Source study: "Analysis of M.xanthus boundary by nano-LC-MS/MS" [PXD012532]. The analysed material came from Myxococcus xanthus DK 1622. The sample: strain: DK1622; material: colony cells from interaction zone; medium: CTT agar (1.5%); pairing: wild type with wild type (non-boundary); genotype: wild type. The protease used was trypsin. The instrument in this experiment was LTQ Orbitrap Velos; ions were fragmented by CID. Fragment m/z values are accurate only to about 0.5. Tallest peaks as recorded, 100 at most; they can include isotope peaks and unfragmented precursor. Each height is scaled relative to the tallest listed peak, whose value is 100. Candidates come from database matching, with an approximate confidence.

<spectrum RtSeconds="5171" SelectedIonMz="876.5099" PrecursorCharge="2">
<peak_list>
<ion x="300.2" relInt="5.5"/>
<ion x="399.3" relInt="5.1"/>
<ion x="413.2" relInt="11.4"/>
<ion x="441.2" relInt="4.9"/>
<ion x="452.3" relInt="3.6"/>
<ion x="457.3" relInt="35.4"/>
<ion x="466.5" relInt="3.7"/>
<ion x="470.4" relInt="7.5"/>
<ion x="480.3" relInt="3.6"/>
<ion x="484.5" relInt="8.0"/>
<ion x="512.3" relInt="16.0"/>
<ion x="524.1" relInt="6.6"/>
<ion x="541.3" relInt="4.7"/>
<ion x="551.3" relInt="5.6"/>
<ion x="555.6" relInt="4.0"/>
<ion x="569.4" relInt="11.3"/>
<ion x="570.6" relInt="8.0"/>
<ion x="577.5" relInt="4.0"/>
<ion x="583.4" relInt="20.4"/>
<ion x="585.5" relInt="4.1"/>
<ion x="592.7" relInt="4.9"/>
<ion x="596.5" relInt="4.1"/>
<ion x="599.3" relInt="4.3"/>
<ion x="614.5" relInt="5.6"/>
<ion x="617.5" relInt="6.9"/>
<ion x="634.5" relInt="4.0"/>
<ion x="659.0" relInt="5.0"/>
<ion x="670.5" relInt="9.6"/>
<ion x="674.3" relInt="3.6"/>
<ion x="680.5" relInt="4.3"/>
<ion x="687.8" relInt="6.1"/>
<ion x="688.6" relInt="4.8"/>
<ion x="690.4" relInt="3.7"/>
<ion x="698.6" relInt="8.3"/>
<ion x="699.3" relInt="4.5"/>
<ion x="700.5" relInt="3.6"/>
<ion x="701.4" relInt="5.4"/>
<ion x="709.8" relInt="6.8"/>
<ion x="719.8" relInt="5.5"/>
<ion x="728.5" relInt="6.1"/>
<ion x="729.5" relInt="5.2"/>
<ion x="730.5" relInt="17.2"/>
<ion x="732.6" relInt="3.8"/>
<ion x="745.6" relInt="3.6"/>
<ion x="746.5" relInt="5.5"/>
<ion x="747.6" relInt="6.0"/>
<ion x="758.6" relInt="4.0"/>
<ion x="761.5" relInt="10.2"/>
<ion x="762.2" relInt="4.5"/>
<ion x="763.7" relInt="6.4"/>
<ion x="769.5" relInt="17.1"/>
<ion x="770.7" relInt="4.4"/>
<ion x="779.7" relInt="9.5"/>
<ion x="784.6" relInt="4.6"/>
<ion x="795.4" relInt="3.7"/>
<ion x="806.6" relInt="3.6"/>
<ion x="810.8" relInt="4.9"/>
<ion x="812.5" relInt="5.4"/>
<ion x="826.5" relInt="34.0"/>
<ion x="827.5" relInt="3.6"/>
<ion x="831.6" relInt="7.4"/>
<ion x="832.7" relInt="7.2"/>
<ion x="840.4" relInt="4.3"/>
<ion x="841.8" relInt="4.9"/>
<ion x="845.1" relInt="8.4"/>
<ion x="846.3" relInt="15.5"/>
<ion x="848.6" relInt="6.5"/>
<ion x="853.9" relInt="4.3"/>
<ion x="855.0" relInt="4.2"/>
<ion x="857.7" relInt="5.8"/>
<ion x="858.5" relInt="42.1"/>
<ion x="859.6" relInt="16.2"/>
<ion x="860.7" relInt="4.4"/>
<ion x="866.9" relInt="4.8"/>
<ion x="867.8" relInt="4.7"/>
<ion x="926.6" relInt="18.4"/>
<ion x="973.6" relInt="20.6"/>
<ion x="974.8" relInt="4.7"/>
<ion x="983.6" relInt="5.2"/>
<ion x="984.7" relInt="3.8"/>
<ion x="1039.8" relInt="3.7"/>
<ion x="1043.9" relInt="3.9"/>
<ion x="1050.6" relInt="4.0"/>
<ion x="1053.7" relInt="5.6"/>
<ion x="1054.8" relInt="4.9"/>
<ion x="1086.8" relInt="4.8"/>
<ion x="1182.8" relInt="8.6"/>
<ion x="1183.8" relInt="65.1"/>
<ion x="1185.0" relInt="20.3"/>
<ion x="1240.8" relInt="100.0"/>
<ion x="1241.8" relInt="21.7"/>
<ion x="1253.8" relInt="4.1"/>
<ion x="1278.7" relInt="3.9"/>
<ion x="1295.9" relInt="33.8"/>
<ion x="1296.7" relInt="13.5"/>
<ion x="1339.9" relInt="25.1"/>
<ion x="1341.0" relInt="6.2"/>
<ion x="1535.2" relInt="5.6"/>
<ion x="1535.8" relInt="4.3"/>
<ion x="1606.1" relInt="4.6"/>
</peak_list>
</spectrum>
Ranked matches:
  LAEVVGPLFGAQIPAAAK [99%]
Mods: none
Chemical formula: C82H134N20O22
Precursor mass error: +4.0 ppm
Explained intensity: 54%
Termini: one end was not made by the enzyme
Interpreted peaks: y5 = 457.3, y7 = 698.6, y8 = 769.5, y9 = 826.5, y10 = 973.6, y11 = 1086.8, y12 = 1183.8, y13 = 1240.8, y14 = 1339.9, y14(2+) = 670.5, b4 = 413.2, b5 = 512.3, b6 = 569.4, b8 = 779.7, b9 = 926.6, b10 = 983.6, b12 = 1182.8, b13 = 1295.9, y7-H2O = 680.5, b6-H2O = 551.3, b8-H2O = 761.5, b13-NH3 = 1278.7, a5 = 484.5, a6 = 541.3, y8 M+1 = 770.7, y9 M+1 = 827.5, y10 M+1 = 974.8, b10 M+1 = 984.7, y13 M+1 = 1241.8, b13 M+1 = 1296.7, y14 M+1 = 1341.0